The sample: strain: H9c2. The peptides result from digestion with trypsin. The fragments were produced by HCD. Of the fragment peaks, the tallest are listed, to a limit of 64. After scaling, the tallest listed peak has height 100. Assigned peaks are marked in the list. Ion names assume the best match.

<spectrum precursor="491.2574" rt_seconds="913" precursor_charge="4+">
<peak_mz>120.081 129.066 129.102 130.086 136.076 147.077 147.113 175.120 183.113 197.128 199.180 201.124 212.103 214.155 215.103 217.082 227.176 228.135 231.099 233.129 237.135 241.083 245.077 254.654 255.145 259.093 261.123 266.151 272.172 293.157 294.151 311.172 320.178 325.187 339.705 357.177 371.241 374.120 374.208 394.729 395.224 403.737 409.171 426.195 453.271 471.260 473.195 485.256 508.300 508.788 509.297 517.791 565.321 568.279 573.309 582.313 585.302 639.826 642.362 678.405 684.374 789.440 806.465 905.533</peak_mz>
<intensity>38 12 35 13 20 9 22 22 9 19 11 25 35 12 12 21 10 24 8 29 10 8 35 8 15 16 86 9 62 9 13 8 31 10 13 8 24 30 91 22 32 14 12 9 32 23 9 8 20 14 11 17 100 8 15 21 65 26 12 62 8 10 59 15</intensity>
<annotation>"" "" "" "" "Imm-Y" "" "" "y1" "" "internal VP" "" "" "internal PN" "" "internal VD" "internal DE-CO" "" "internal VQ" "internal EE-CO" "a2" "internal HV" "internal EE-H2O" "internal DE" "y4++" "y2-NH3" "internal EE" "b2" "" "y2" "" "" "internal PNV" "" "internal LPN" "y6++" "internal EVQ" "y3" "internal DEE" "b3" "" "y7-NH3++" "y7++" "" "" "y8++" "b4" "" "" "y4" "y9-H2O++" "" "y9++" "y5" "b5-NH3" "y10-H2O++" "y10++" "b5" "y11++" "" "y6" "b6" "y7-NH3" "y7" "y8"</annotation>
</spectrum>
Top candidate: PYLPNVDEEVQIGHVPR 99%
Modified residues: none; Formula: C88H136N24O27; Precursor mass error: -0.1 ppm; Share of listed intensity explained: 77%; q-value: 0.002; Neutral mass: 1961.000 Da; Order taken from the database: P1-Y2